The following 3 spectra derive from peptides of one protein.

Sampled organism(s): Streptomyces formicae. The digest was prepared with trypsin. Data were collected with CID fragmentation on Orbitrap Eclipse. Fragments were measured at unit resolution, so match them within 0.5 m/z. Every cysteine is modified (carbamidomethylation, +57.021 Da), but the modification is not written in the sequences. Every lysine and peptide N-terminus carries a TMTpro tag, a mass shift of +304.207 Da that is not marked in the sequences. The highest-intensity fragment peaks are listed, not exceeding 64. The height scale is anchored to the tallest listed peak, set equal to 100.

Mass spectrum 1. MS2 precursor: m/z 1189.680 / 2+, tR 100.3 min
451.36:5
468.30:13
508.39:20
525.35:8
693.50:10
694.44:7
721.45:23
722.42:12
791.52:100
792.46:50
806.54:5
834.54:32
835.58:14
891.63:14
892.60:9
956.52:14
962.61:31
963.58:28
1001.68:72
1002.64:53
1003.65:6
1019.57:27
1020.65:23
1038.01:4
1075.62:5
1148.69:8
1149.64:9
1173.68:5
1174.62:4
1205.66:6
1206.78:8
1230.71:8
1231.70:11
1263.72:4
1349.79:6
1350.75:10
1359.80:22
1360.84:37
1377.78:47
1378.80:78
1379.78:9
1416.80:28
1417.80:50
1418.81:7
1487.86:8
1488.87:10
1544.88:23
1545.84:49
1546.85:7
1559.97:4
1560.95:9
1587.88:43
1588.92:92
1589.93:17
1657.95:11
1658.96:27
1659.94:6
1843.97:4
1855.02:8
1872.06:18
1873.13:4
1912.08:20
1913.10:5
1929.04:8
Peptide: YGPVLGAGPGGFPLPWGK, probability 0.99
Identified fragments:
  451.36 y1+
  468.30 b1+
  508.39 y2+
  525.35 b2+
  693.50 a4+
  694.44 y3+
  721.45 b4+
  722.42 b4+ M+1
  791.52 y4+
  792.46 y4+ M+1
  806.54 a5+
  834.54 b5+
  835.58 b5+ M+1
  891.63 b6+
  892.60 b6+ M+1
  956.52 y17++
  962.61 b7+
  1001.68 y6+
  1002.64 y6+ M+1
  1019.57 b8+
  1148.69 y7+
  1173.68 b10+
  1174.62 b10+ M+1
  1205.66 y8+
  1230.71 b11+
  1349.79 a12+
  1359.80 y10+
  1377.78 b12+
  1416.80 y11+
  1487.86 y12+
  1544.88 y13+
  1559.97 a14+
  1587.88 b14+
  1657.95 y14+

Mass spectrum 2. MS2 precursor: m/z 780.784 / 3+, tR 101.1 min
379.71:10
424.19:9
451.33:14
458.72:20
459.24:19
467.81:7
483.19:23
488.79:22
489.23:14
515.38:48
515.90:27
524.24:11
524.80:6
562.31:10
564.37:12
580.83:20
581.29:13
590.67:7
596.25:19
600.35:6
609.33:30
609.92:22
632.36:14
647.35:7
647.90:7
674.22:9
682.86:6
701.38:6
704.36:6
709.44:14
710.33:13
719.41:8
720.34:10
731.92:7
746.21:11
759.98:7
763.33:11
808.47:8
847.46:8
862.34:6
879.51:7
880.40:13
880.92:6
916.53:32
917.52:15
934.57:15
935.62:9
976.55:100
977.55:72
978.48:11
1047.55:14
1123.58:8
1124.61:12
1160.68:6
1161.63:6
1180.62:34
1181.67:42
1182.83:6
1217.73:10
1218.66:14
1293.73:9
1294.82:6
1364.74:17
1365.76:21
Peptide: LDVSGASLLGFPAVLIGHNR, probability 0.99
Identified fragments:
  467.81 b7++
  483.19 y4+
  488.79 y9++
  562.31 y10++
  580.83 b9++
  590.67 y11++
  596.25 y5+
  600.35 b10-H2O++
  609.33 b10++
  632.36 b3+
  647.35 y12++
  682.86 b11++
  701.38 b4-H2O+
  704.36 y13++
  709.44 y6+
  719.41 b4+
  731.92 b12++
  808.47 y7+
  847.46 b6+
  879.51 y8+
  916.53 b7-H2O+
  917.52 b7-H2O+ M+1
  934.57 b7+
  935.62 b7+ M+1
  976.55 y9+
  977.55 y9+ M+1
  1047.55 b8+
  1123.58 y10+
  1160.68 b9+
  1180.62 y11+
  1217.73 b10+
  1293.73 y12+
  1294.82 y12+ M+1
  1364.74 b11+

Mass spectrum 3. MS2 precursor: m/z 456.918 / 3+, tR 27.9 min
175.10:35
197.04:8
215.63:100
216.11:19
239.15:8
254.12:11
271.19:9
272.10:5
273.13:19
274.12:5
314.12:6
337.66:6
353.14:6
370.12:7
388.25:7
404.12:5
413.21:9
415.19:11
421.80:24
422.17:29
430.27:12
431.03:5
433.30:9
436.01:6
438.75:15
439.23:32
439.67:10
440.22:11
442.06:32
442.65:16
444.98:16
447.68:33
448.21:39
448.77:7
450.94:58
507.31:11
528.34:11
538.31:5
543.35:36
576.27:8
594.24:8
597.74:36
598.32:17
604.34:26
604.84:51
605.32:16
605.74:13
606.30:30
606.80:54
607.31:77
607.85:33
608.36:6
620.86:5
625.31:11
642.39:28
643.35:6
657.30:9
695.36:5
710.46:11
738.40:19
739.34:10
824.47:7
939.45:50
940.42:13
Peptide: TTSTEDVRR, probability 0.99
Identified fragments:
  175.10 y1+
  215.63 y3++
  273.13 y4++
  314.12 y2-NH3+
  337.66 y5++
  388.25 y6++
  413.21 y3-NH3+ or b5++
  430.27 y3+
  450.94 parent-H2O+++
  507.31 b2+
  528.34 y4-NH3+
  576.27 b3-H2O+
  594.24 b3+
  597.74 b8++
  695.36 b4+
  824.47 b5+
  939.45 b6+
  940.42 b6+ M+1

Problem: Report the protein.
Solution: Peptidase S45, penicillin amidase (KY5_0653c, A0A291Q1Q8).

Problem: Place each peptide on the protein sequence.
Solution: LDVSGASLLGFPAVLIGHNR (289-308), YGPVLGAGPGGFPLPWGK (374-391), TTSTEDVRR (417-425).

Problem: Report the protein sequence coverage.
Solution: They cover 47 of 816 residues (6%).